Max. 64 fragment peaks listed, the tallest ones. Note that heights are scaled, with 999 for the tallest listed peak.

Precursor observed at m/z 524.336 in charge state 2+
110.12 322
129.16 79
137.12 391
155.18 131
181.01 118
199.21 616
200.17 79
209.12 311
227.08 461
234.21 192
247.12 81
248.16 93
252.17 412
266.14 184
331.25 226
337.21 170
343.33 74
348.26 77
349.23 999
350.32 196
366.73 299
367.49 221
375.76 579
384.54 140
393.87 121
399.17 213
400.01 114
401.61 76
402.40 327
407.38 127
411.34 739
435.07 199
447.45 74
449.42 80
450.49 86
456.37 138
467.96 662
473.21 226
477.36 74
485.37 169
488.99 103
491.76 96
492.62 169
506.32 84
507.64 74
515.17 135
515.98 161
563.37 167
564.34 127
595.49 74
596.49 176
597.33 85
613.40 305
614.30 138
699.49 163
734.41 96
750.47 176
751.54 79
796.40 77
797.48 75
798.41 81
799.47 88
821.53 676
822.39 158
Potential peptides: {"LLAHQK[+8.0142]PPK[+8.0142]": "very strong, 99%"}
Modified residues: a heavy SILAC label on K6 and a heavy SILAC label on K9; Theoretical neutral mass: 1046.6571 Da; Share of listed intensity explained: 63%; Observed mass: 1046.657 Da; Order not shown by the fragments: none
Annotation:
349.23 → y3
411.34 → y7++
821.53 → y7
467.96 → y8++
199.21 → a2
375.76 → y6++
227.08 → b2
252.17 → y2
137.12 → y1-H2O
110.12 → imm H
209.12 → b2-H2O
613.40 → y5
331.25 → y3-H2O
350.32 → y3 isotope
234.21 → y2-H2O
750.47 → y6
485.37 → y4
563.37 → b5
699.49 → b6
822.39 → y7 isotope
614.30 → y5 isotope
155.18 → y1
751.54 → y6 isotope
796.40 → b7
447.45 → b8++

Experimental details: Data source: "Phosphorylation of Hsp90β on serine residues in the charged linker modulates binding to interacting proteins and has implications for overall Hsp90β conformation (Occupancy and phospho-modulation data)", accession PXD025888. The biological source of the sample is Homo sapiens. What were the spectra measured on? Orbitrap Fusion. Low-resolution MS/MS; allow 0.5 m/z on fragment masses.